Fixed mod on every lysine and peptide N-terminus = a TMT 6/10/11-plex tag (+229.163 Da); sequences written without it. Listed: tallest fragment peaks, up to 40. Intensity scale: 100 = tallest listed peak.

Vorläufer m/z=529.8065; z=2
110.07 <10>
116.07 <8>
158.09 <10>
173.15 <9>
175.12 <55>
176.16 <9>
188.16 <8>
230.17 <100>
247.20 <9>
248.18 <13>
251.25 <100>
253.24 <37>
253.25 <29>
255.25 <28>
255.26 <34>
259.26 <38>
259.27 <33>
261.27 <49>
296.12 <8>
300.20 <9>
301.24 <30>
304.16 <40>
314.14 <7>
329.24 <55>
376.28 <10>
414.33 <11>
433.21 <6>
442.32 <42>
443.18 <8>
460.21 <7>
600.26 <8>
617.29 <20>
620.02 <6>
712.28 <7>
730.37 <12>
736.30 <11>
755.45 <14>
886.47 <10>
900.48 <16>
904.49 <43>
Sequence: VIPSEER [95%]
Theoretical neutral mass: 1057.5971 Da; Error: +1.3 ppm; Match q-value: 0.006; Protein: Seed biotin-containing protein SBP65 (KIW84_057599, A0A9D4X1H4); Residues: 510-516; Observed mass: 1057.598 Da; Stretches of unproven order: P3-S4
Fragment assignments: 158.09 -> y_1-NH3, 175.12 -> y_1, 230.17 -> whole tag, 296.12 -> int(PSE-H2O), 301.24 -> a_1, 304.16 -> y_2, 314.14 -> int(PSE), 329.24 -> b_1, 414.33 -> a_2, 433.21 -> y_3, 442.32 -> b_2, 443.18 -> int(PSEE), 600.26 -> y_5-NH3, 617.29 -> y_5, 730.37 -> y_6, 755.45 -> b_5

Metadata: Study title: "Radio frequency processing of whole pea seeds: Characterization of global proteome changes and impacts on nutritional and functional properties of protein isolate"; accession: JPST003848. The sample derives from Lathyrus oleraceus subsp. oleraceus. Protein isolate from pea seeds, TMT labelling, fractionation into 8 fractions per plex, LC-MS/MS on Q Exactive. Experimental condition: material: seed protein isolate. The digesting enzyme was trypsin. Instrument | Q Exactive.